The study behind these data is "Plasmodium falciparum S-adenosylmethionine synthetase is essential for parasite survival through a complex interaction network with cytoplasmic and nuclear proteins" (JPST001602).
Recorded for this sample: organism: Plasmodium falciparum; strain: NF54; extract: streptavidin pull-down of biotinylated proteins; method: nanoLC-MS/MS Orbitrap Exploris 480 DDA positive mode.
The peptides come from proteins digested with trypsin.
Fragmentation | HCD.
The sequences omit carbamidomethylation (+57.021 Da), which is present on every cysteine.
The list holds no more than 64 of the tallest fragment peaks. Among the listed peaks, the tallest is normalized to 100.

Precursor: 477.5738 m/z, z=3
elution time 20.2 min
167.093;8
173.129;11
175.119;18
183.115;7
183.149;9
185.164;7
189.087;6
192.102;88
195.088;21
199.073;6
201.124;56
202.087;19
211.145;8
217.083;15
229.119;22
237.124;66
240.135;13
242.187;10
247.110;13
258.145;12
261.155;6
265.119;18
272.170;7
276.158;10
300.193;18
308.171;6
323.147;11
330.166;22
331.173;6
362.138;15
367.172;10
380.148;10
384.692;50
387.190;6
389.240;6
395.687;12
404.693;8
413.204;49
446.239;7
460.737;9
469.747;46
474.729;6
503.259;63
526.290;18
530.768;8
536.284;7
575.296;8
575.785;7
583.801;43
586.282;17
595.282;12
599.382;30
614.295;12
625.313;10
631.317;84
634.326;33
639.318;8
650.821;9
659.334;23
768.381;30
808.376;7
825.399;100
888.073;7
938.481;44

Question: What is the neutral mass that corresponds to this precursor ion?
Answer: 1429.700 Da; that is (m/z − 1.00728) times 3.

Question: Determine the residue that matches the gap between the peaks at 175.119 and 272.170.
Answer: The peaks are 97.051 apart, matching proline (P) with residue mass 97.053.

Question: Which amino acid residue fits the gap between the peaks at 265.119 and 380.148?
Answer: A difference of 115.029 is observed; it matches aspartate (D), residue mass 115.027.

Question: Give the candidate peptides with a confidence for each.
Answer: YTDILGHQGSSPR 99%

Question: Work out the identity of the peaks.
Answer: GH-CO internal 167.093, y1 175.119, TD-CO internal 189.087, GH internal 195.088, TD-H2O internal 199.073, DI-CO internal 201.124, TD internal 217.083, DI internal 229.119, a2 237.124, b2-H2O 247.110, b2 265.119, y2 272.170, LGH internal 308.171, GHQ internal 323.147, TDI internal 330.166, b3-H2O 362.138, b3 380.148, y7²⁺ 384.692, y8-NH3²⁺ 404.693, y8²⁺ 413.204, y4 446.239, y9-H2O²⁺ 460.737, y9²⁺ 469.747, y5 503.259, y10²⁺ 526.290, y11-NH3²⁺ 575.296, y11²⁺ 583.801, y6-NH3 614.295, y12-H2O²⁺ 625.313, y6 631.317, y12²⁺ 634.326, y7 768.381, y8-NH3 808.376, y8 825.399, y9 938.481

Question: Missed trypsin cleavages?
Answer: Count: 0.

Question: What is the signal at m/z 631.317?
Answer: The identity of the m/z 631.317 peak is y6: the last 6 residues (QGSSPR), charge 1+.